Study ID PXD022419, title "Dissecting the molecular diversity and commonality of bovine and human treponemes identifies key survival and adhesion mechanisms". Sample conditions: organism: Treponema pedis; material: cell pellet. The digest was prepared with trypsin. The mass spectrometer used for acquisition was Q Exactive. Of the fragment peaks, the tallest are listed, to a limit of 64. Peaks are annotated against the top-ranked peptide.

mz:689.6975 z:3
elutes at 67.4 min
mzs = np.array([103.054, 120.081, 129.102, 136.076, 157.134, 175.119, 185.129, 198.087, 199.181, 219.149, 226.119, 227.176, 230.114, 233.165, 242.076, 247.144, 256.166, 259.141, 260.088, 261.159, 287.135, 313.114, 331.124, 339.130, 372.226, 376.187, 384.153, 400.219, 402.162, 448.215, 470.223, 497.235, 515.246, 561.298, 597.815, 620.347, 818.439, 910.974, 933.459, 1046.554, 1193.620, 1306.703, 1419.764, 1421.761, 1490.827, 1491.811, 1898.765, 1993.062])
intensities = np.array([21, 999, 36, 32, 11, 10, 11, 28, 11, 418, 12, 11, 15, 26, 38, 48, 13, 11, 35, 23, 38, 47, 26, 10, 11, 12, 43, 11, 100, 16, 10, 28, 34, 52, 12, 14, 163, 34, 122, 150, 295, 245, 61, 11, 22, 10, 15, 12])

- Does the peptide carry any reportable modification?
  No reportable modification.

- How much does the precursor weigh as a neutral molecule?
  2066.071 Da. Working: subtract the proton mass 1.00728 from the m/z, then multiply by 3.

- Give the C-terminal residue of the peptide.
  Glutamate [E].

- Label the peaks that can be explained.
  448.215 [y4]; 561.298 [y5]; 818.439 [y7]; 933.459 [y8]; 1046.554 [y9]; 1193.620 [y10]; 1306.703 [y11]; 1419.764 [y12]; 1490.827 [y13]; 910.974 [y17 2+]; 247.144 [b2]; 287.135 [y2-NH3]; 219.149 [a2]; 157.134 [internal AL-CO]; 185.129 [internal AL]; 199.181 [internal LL-CO]; 227.176 [internal LL]; 230.114 [internal SAA]; 233.165 [internal LF-CO]; 242.076 [internal DGS-H2O]; 256.166 [internal AAL]; 260.088 [internal DGS]; 261.159 [internal LF]; 331.124 [internal DGSA]; 376.187 [internal FLD]; 120.081 [imm F]

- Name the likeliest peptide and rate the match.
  {"FVDGSAALLFLDKELGSRE": "high, 99%"}

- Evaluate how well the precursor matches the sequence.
  m/z calculated: 689.6967. Resulting error: +1.1 ppm.

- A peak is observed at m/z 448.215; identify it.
  That's y4 at m/z 448.215, in other words the last 4 residues (GSRE), charge 1+.

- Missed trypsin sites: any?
  The chain stayed uncut after K13 and R18, which makes 2.

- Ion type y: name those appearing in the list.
  y4, y5, y7, y8, y9, y10, y11, y12, y13 and y17.